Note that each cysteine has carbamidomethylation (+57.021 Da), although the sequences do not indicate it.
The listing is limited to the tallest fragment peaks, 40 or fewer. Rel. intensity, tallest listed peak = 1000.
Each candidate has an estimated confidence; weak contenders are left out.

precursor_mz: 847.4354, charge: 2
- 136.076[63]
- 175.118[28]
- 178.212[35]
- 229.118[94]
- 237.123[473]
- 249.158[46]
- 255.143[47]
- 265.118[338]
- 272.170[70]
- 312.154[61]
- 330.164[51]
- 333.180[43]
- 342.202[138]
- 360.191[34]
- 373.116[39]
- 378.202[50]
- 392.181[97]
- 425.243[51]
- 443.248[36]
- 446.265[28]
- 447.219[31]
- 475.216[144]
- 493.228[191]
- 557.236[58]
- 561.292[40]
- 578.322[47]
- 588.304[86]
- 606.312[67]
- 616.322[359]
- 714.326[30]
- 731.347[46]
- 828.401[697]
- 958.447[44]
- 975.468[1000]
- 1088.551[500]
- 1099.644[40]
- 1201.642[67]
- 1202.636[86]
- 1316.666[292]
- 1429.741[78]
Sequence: TYIDLIFPDCLAPR (confident)
PTMs: only the fixed ones | Formula: C78H120N18O22S | Monoisotopic mass: 1692.8545 Da | Mass error: +1.0 ppm | Cleavages seen: 10 of 13 | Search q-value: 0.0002 | Precursor neutral mass: 1692.856 Da | Order not shown by the fragments: T1-Y2, C10-A12
Marked peaks: 136.08 = immonium Y; 175.12 = y1; 229.12 = ID internal; 237.12 = a2; 255.14 = y2-NH3; 265.12 = b2; 272.17 = y2; 342.20 = IDL internal; 360.19 = b3-H2O; 373.12 = PDC internal; 378.20 = b3; 392.18 = YID internal; 475.22 = b4-H2O; 493.23 = b4; 557.24 = PDCLA internal; 588.30 = b5-H2O; 606.31 = b5; 616.32 = y5; 714.33 = y6-NH3; 731.35 = y6; 828.40 = y7; 958.45 = y8-NH3; 975.47 = y8; 1088.55 = y9; 1201.64 = y10; 1202.64 = y10 iso1; 1316.67 = y11; 1429.74 = y12

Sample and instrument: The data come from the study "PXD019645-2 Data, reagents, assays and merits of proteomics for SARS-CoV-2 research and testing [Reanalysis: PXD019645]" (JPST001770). The sample was digested using trypsin. Tandem mass spectra were obtained on Orbitrap Fusion Lumos.